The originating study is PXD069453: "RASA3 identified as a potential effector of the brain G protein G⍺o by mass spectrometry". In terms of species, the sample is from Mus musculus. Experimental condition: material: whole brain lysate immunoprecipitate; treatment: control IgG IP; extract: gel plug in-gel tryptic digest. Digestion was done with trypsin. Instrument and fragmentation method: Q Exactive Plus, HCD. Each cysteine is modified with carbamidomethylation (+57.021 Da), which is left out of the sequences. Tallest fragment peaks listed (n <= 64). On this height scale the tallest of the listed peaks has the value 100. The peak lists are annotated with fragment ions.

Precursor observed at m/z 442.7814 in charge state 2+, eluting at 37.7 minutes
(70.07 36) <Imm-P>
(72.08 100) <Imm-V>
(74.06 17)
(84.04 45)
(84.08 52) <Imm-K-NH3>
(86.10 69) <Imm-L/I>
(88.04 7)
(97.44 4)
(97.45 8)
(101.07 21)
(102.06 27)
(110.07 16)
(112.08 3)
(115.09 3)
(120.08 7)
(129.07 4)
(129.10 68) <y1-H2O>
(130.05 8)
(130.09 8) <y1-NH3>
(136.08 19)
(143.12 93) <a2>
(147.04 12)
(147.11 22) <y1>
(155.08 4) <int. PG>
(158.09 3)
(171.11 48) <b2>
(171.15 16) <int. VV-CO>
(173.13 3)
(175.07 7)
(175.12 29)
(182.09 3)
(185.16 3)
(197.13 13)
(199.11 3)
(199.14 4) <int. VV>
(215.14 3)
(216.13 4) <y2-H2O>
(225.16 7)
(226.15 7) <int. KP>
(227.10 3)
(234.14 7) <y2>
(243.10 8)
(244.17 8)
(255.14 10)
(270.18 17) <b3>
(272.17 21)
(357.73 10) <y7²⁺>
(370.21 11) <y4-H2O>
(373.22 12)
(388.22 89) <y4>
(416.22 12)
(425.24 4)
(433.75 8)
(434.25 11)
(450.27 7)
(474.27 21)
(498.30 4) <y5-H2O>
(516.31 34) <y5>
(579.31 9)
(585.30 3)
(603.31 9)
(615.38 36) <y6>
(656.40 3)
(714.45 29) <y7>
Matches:
* GLVVKPGSK (firm, 99%)
Mods: none; Theoretical neutral mass: 883.5491 Da; Precursor error: -1.0 ppm; Explained intensity: 64%; Bond coverage: 6 of 8; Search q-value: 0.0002; Protein: Regulating synaptic membrane exocytosis protein 2 (Rims2, Q9EQZ7); Location: 1400-1408; Species: Mus musculus